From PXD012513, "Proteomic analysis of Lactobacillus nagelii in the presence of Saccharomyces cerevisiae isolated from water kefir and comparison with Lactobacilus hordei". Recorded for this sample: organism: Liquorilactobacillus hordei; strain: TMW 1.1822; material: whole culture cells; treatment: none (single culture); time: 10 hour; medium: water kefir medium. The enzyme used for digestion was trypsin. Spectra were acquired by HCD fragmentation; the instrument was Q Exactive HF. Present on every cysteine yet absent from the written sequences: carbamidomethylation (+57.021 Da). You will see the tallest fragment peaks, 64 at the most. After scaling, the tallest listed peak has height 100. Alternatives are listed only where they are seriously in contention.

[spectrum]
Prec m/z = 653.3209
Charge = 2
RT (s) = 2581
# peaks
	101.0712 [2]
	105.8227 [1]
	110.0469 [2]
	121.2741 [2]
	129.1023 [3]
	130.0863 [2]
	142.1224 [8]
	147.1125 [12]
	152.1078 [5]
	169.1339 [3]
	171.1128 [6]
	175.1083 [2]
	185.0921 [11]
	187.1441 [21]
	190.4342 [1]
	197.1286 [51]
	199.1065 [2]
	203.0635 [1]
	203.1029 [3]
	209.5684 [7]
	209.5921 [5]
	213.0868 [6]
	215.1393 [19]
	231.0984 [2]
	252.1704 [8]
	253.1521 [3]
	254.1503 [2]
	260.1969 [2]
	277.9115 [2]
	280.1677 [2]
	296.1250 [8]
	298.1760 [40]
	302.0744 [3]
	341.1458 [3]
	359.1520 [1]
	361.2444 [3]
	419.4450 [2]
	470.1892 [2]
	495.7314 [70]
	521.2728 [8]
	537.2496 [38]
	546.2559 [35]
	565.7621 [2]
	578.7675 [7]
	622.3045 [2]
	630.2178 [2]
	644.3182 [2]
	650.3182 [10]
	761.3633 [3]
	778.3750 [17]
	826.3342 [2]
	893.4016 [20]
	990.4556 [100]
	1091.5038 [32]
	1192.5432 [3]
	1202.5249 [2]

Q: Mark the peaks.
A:
- 101.0712: immonium Q
- 129.1023: y1-H2O
- 130.0863: y1-NH3
- 147.1125: y1
- 171.1128: int. TP-CO
- 175.1083: int. TT-CO
- 185.0921: int. PD-CO
- 187.1441: a2
- 197.1286: b2-H2O
- 199.1065: int. TP
- 203.1029: int. TT
- 213.0868: int. PD
- 215.1393: b2
- 260.1969: y2
- 298.1760: b3-H2O
- 341.1458: int. PDQ
- 361.2444: y3
- 470.1892: int. PDQE
- 495.7314: y8++
- 521.2728: y4
- 537.2496: y9-H2O++
- 546.2559: y9++
- 630.2178: int. PDQEC
- 644.3182: parent-H2O++
- 650.3182: y5
- 778.3750: y6
- 893.4016: y7
- 990.4556: y8
- 1091.5038: y9
- 1192.5432: y10

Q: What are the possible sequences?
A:
#1 LTTPDQECTIK - near certain, 99%

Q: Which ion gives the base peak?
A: At m/z 990.4556 the ion is y8, which denotes the last 8 residues (PDQECTIK), charge 1+.